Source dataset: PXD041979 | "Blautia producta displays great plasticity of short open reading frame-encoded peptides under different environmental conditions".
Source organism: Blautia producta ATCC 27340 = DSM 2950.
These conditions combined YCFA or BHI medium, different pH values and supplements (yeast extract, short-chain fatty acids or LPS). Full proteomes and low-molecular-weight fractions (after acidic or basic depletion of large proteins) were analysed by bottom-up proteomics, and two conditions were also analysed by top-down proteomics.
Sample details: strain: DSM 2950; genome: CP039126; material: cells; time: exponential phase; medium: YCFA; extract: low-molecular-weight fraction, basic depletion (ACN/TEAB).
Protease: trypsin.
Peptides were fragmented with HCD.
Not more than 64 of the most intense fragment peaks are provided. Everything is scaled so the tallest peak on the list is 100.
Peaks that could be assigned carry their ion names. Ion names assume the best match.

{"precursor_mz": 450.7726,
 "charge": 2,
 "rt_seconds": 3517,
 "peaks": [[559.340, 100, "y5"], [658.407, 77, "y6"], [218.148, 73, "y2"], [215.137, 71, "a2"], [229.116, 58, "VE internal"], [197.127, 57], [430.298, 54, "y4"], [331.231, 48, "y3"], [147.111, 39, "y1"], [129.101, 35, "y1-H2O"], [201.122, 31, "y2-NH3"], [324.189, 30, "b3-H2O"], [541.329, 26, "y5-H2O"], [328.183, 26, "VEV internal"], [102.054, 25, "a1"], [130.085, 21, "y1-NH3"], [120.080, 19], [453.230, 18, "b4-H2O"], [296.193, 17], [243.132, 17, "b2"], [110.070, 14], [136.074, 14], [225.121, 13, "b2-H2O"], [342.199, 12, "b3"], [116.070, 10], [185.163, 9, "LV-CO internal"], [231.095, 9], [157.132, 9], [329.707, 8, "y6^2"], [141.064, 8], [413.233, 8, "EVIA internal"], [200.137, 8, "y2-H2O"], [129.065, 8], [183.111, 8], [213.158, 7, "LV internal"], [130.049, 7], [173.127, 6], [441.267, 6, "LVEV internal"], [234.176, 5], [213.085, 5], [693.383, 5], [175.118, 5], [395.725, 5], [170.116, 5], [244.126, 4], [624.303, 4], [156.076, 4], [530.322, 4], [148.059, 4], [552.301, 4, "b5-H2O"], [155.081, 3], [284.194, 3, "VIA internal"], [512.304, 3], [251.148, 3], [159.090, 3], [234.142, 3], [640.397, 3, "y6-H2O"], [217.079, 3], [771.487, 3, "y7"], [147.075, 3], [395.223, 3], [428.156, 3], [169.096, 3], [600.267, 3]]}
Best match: ELVEVIAK
Match confidence: secure, 99%
Close rivals: -
Mods: none
Chemical formula: C41H73N9O13
Calculated mass: 899.5328 Da
Mass error: -2.4 ppm
Backbone bonds with an ion: 7 of 7
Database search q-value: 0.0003
Protein match: RNA-binding protein KhpA (khpA, A0ABX6J4F2)
Location: 3-10
Taxon: Blautia producta
Precursor neutral mass: 899.531 Da
Order not fixed by the main ion series: none